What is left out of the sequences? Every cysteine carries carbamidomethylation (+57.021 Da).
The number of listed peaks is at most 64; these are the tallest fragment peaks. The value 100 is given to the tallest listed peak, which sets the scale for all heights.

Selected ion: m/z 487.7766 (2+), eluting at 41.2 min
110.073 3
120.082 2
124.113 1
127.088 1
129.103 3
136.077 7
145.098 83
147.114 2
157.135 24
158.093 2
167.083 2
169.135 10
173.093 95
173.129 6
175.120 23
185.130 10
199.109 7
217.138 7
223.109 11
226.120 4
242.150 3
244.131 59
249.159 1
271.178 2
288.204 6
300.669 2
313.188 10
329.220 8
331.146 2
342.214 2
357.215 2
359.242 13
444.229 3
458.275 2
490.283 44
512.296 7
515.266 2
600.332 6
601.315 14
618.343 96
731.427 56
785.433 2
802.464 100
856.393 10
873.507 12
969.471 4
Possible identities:
  TAAIQMAIR (secure)
PTMs: none
Calculated monoisotopic mass: 973.5379 Da
Intensity explained: 88%
Cleavages seen: 8 of 8
Protein: Differentially expressed in FDCP 6 homolog (DEF6, Q9H4E7)
Residues: 304-312
Peak assignments:
110.073 3 none
120.082 2 none
124.113 1 none
127.088 1 none
129.103 3 none
136.077 7 none
145.098 83 a2
147.114 2 none
157.135 24 internal AI-CO
158.093 2 y1-NH3
167.083 2 none
169.135 10 none
173.093 95 b2
173.129 6 none
175.120 23 y1
185.130 10 internal AI
199.109 7 none
217.138 7 none
223.109 11 none
226.120 4 b3-H2O
242.150 3 internal IQ
244.131 59 b3
249.159 1 none
271.178 2 y2-NH3
288.204 6 y2
300.669 2 none
313.188 10 internal AIQ
329.220 8 a4
331.146 2 internal QMA
342.214 2 y3-NH3
357.215 2 b4
359.242 13 y3
444.229 3 internal AIQM
458.275 2 none
490.283 44 y4
512.296 7 none
515.266 2 none
600.332 6 none
601.315 14 y5-NH3
618.343 96 y5
731.427 56 y6
785.433 2 y7-NH3
802.464 100 y7
856.393 10 none
873.507 12 y8
969.471 4 none

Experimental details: Species of origin: Homo sapiens. Fragmentation technique: HCD.